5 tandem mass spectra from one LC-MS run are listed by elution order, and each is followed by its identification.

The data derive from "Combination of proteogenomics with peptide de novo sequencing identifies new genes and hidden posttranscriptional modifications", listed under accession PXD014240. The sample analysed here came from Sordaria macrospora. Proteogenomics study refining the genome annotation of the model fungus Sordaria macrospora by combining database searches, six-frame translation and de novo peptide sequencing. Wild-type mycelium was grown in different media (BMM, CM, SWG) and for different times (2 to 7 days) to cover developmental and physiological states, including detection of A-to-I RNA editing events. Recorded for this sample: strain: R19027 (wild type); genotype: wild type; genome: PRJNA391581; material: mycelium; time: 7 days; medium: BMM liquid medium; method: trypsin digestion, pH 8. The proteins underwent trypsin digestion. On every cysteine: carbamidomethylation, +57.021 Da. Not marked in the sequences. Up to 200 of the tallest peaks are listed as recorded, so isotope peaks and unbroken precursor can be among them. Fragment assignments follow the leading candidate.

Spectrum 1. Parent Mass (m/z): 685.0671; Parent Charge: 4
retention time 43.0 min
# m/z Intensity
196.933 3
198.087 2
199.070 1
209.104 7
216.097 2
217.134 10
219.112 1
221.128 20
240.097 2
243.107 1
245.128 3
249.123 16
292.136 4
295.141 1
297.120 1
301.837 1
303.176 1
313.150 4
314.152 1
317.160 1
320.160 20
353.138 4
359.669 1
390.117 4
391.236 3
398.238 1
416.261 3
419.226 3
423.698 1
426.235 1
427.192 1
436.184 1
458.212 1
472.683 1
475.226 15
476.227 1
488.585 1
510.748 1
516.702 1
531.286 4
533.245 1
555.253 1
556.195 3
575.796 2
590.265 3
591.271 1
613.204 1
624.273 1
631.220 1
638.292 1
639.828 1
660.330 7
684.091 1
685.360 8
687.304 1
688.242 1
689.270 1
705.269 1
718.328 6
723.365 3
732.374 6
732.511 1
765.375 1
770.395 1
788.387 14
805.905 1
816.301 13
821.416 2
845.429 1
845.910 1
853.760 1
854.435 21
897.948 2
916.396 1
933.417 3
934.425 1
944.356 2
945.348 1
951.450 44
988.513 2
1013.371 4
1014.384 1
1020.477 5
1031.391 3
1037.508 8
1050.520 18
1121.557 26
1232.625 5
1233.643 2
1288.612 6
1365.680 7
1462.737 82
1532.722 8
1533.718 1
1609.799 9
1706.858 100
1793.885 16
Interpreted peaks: 475.226 y4; 687.304 y6; 1037.508 y9; 575.796 y10 2+; 639.828 y11 2+; 1365.680 y12; 1462.737 y13; 1609.799 y14; 1706.858 y15; 1793.885 y16; 209.104 b2; 390.117 b3; 631.220 b6; 688.242 b7; 816.301 b8; 944.356 b9; 472.683 b9 2+; 1031.391 b10; 1020.477 y9-NH3; 510.748 y9-NH3 2+; 723.365 y13-NH3 2+; 292.136 b3-H3PO4; 556.195 b5-H2O; 533.245 b6-H3PO4; 613.204 b6-H2O; 590.265 b7-H3PO4; 718.328 b8-H3PO4; 359.669 b8-H3PO4 2+; 423.698 b9-H3PO4 2+; 933.417 b10-H3PO4; 1013.371 b10-H2O; 198.087 internal-QS-H2O; 216.097 internal-QS; 217.134 internal-PF-CO; 243.107 internal-GGQ; 245.128 internal-PF; 295.141 internal-QSP-H2O; 313.150 internal-QSP; 426.235 internal-PSQL; 427.192 internal-PSGGQ; 555.253 internal-PSGGQQ; 314.152 internal-QSP iso1; 476.227 y4 iso1; 591.271 b7-H3PO4 iso1; 934.425 b10-H3PO4 iso1
Candidate: AHT[+79.9663]PSGGQQSPFPSQLPPRPDANDR (98%)

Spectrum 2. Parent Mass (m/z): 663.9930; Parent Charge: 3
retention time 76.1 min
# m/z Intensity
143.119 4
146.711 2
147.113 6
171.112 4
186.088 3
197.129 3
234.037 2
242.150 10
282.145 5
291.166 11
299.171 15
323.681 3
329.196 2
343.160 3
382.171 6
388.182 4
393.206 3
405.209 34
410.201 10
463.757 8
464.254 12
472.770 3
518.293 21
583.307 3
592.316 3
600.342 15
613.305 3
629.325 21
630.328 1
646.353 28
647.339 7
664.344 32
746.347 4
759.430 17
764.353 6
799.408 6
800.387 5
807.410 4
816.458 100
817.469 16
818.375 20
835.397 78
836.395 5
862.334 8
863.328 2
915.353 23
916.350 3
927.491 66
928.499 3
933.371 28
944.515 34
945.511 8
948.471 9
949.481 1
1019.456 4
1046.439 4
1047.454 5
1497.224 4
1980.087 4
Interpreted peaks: 147.113 y1; 291.166 y3; 405.209 y4; 518.293 y5; 646.353 y6; 323.681 y6 2+; 759.430 y7; 816.458 y8; 944.515 y9; 862.334 b9; 933.371 b10; 388.182 y4-NH3; 629.325 y6-NH3; 927.491 y9-NH3; 463.757 y9-H2O 2+; 382.171 b5-H3PO4; 764.353 b9-H3PO4; 835.397 b10-H3PO4; 915.353 b10-H2O; 948.471 b11-H3PO4; 143.119 internal-GL-CO; 171.112 internal-GL; 186.088 internal-QG; 242.150 internal-IQ; 299.171 internal-IQG; 630.328 y6-NH3 iso1; 817.469 y8 iso1; 836.395 b10-H3PO4 iso1; 916.350 b10-H2O iso1; 928.499 y9-NH3 iso1; 945.511 y9 iso1; 949.481 b11-H3PO4 iso1
Candidate: TGPGS[+79.9663]PLDGAIQGLQINGSK (85%); else T[+79.9663]GPGSPLDGAIQGLQINGSK (10%)
The site of the modification is ambiguous.

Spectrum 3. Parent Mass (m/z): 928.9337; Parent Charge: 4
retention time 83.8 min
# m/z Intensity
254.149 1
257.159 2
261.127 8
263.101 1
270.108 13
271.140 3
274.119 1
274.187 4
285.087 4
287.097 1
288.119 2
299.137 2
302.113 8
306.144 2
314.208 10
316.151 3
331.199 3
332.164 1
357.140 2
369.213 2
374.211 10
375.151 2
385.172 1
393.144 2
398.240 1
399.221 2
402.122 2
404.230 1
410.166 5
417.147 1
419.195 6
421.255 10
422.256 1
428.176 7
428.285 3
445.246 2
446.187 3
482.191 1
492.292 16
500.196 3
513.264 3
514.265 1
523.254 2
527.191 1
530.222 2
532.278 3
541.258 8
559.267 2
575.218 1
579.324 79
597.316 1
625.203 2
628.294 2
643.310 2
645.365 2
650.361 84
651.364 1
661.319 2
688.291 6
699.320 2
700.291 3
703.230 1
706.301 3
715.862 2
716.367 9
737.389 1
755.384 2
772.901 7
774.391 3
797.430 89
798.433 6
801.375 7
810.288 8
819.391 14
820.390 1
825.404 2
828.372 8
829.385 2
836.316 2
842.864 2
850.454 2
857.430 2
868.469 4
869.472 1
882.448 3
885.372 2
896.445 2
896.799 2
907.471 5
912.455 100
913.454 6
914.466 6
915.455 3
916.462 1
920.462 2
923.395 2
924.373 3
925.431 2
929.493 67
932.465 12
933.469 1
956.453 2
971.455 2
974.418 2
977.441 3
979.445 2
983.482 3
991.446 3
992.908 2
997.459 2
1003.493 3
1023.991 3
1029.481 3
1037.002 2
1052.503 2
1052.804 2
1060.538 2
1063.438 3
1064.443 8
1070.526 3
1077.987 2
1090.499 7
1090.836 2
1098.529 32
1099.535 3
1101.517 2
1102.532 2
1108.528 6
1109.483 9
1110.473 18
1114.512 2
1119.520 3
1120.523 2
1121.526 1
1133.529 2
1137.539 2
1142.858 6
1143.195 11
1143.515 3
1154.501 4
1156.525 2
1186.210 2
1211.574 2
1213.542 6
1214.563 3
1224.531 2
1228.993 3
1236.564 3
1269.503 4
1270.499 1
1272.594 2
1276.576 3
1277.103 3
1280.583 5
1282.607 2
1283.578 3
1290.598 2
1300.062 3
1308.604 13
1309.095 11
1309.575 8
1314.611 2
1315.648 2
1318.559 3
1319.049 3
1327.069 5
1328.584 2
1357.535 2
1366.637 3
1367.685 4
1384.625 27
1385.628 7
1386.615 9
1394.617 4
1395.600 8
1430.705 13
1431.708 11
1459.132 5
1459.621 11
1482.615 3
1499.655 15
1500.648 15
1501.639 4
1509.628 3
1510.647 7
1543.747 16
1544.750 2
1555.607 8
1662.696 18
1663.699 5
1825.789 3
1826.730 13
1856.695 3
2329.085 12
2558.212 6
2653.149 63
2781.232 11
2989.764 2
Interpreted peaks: 274.187 y2; 421.255 y3; 492.292 y4; 579.324 y5; 650.361 y6; 797.430 y7; 399.221 y7 2+; 912.455 y8; 1098.529 y9; 1384.625 y12; 1499.655 y13; 1825.789 y15; 977.441 y16 2+; 2653.149 y23; 1327.069 y23 2+; 2781.232 y24; 288.119 b3; 375.151 b4; 446.187 b5; 559.267 b6; 706.301 b7; 819.391 b8; 932.465 b9; 2329.085 b21; 257.159 y2-NH3; 404.230 y3-NH3; 1482.615 y13-NH3; 1318.559 y23-NH3 2+; 270.108 b3-H2O; 357.140 b4-H2O; 428.176 b5-H2O; 541.258 b6-H2O; 688.291 b7-H2O; 801.375 b8-H2O; 1156.525 b21-NH3 2+; 261.127 internal-LM[+15.9949]; 263.101 internal-DF; 274.119 internal-DW-CO; 287.097 internal-N[+0.9840]GN; 302.113 internal-DW; 306.144 internal-FAS; 332.164 internal-ALM[+15.9949]; 374.211 internal-LM[+15.9949]I; 385.172 internal-PTAD; 398.240 internal-KPTA; 402.122 internal-N[+0.9840]GND; 419.195 internal-SALM[+15.9949]; 445.246 internal-ALM[+15.9949]I; 500.196 internal-PTADD; 422.256 y3 iso1; 651.364 y6 iso1; 798.433 y7 iso1; 820.390 b8 iso1; 913.454 y8 iso1; 933.469 b9 iso1; 1099.535 y9 iso1; 1385.628 y12 iso1; 1500.648 y13 iso1; 1501.639 y13 iso2
Candidate: GTESALM[+15.9949]IIKPTADDAEKYYN[+0.9840]GNDWDFASAFVR (99%)

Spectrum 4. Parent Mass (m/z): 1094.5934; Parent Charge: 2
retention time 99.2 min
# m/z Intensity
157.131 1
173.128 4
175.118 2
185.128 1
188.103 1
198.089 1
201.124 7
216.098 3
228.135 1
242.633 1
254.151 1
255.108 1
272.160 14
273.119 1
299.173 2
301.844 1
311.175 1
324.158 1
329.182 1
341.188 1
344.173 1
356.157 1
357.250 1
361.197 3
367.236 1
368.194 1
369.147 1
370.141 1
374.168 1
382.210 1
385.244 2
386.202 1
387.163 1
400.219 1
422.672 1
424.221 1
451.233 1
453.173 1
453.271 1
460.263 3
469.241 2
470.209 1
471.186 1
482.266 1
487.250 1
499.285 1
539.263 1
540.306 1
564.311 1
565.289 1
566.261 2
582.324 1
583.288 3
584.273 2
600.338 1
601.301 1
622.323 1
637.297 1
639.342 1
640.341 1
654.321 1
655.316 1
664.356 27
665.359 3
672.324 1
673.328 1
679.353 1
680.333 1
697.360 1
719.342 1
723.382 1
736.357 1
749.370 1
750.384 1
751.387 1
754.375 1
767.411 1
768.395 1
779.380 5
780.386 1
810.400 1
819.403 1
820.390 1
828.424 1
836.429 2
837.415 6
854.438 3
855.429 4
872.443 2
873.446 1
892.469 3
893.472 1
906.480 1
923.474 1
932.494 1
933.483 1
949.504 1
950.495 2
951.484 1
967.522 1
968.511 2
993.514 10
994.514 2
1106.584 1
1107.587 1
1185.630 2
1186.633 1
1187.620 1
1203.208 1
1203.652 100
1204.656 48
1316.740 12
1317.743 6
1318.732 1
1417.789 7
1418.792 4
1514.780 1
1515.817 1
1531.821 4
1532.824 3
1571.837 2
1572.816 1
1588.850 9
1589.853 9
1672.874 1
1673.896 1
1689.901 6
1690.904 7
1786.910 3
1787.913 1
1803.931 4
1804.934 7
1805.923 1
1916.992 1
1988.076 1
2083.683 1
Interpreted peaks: 175.118 y1; 361.197 y2; 460.263 y3; 664.356 y5; 779.380 y6; 892.469 y7; 993.514 y8; 1106.584 y9; 1203.652 y10; 1316.740 y11; 1417.789 y12; 1531.821 y13; 1588.850 y14; 1689.901 y15; 1803.931 y16; 1916.992 y17; 1988.076 y18; 201.124 b2; 272.160 b3; 385.244 b4; 499.285 b5; 600.338 b6; 872.443 b9; 344.173 y2-NH3; 1185.630 y10-H2O; 1514.780 y13-NH3; 1571.837 y14-NH3; 1672.874 y15-NH3; 1786.910 y16-NH3; 950.495 y17-NH3 2+; 254.151 b3-H2O; 367.236 b4-H2O; 482.266 b5-NH3; 582.324 b6-H2O; 639.342 b7-H2O; 754.375 b8-NH3; 854.438 b9-H2O; 855.429 b9-NH3; 967.522 b10-H2O; 968.511 b10-NH3; 173.128 a2; 357.250 a4; 185.128 internal-IA; 188.103 internal-NT-CO; 198.089 internal-NT-H2O; 216.098 internal-NT; 228.135 internal-LN; 255.108 internal-NTG-H2O; 273.119 internal-NTG; 299.173 internal-ALN; 329.182 internal-LNT; 374.168 internal-TGNT; 386.202 internal-LNTG; 387.163 internal-NTGN; 400.219 internal-ALNT; 640.341 b7-H2O iso1; 665.359 y5 iso1; 780.386 y6 iso1; 873.446 b9 iso1; 893.472 y7 iso1; 994.514 y8 iso1; 1107.587 y9 iso1; 1186.633 y10-H2O iso1; 1204.656 y10 iso1; 1317.743 y11 iso1; 1418.792 y12 iso1; 1532.824 y13 iso1; 1589.853 y14 iso1; 1690.904 y15 iso1; 1787.913 y16-NH3 iso1; 1804.934 y16 iso1; 1805.923 y16 iso2
Candidate: SIALNTGNTIPITLDGFVWR (99%)

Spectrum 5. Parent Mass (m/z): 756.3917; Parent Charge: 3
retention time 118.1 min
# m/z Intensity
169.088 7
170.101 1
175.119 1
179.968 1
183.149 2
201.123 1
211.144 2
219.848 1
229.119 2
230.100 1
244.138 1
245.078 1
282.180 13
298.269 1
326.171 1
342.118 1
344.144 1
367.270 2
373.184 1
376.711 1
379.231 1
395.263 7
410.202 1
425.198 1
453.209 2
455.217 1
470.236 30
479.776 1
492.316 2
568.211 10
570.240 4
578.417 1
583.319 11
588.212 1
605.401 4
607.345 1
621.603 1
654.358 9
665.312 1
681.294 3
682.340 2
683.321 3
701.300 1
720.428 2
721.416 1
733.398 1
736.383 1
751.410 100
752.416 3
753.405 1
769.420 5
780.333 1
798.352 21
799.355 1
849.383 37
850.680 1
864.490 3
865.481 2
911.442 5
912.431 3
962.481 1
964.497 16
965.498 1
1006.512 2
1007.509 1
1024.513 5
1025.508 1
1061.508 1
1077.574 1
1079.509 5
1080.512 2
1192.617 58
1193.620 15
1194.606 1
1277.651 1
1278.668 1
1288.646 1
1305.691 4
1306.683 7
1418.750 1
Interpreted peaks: 175.119 y1; 342.118 y2; 568.211 y4; 681.294 y5; 849.383 y7; 425.198 y7 2+; 211.144 b2; 282.180 b3; 395.263 b4; 492.316 b5; 605.401 b6; 720.428 b7; 964.497 b9; 1077.574 b10; 1192.617 b11; 1305.691 b12; 244.138 y2-H3PO4; 373.184 y3-H3PO4; 470.236 y4-H3PO4; 583.319 y5-H3PO4; 654.358 y6-H3PO4; 751.410 y7-H3PO4; 864.490 y8-H3PO4; 183.149 a2; 367.270 a4; 201.123 internal-ID-CO; 229.119 internal-ID; 245.078 internal-DE; 326.171 internal-PID; 344.144 internal-DLD; 379.231 internal-PALP; 570.240 internal-PIDED; 607.345 internal-PALPID; 683.321 internal-PIDEDL; 752.416 y7-H3PO4 iso1; 965.498 b9 iso1; 1193.620 b11 iso1; 1306.683 b12 iso1
Candidate: LPALPIDEDLDILPALPES[+79.9663]R (90%)